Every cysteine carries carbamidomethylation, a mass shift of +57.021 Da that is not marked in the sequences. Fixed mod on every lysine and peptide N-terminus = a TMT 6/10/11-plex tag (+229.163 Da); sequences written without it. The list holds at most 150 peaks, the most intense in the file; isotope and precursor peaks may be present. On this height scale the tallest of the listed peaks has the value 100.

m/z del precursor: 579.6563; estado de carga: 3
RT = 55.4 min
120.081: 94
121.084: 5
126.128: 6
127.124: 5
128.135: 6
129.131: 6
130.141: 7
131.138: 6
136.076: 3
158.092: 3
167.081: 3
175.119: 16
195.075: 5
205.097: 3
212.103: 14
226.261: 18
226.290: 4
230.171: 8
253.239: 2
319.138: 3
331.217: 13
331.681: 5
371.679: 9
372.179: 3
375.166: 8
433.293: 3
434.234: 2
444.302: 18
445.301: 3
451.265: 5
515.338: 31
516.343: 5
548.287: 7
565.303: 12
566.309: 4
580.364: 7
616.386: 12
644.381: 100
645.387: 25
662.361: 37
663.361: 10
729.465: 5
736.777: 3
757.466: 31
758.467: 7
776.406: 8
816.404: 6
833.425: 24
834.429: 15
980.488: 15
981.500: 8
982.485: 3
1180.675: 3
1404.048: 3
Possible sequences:
- TIAEIFGNPNYLR (prob. 99%)
Modified residues: only the fixed ones; Error: +0.6 ppm; Share of listed intensity explained: 89%; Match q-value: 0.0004; Measured neutral mass: 1735.947 Da; Order taken from the database: Y11-L12
Fragment assignments:
b_4+: 644.381
imm(F): 120.081
y_5+: 662.361
b_3+: 515.338
b_5+: 757.466
b_4+ 13C: 645.387
y_7+: 833.425
b_2+: 444.302
y_1+: 175.119
y_8+: 980.488
y_7+ 13C: 834.429
internal NP: 212.103
b_1+: 331.217
y_4+: 565.303
a_4+: 616.386
y_5+ 13C: 663.361
y_6+: 776.406
y_8+ 13C: 981.500
whole tag: 230.171
internal PNY: 375.166
tag reporter: 130.141
b_5+ 13C: 758.467
y_4-NH3+: 548.287
tag reporter: 129.131
tag reporter: 126.128
tag reporter: 128.135
y_7-NH3+: 816.404
tag reporter: 131.138
y_5++: 331.681
imm(F) 13C: 121.084
y_3+: 451.265
a_5+: 729.465
b_3+ 13C: 516.343
tag reporter: 127.124
y_4+ 13C: 566.309
internal FG: 205.097
y_1-NH3+: 158.092
internal FGN: 319.138
imm(Y): 136.076

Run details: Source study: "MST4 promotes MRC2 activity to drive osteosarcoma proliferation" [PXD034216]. Organism(s): Homo sapiens. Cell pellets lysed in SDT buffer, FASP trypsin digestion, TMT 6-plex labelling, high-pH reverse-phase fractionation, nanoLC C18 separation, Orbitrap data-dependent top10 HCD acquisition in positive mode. The sample: strain: SaOS-2; material: osteosarcoma cells; tmt mix: MST4 overexpression and empty vector control, three replicates each. Digested with trypsin. The fragmentation method was HCD, and the measurements were made on Orbitrap Fusion.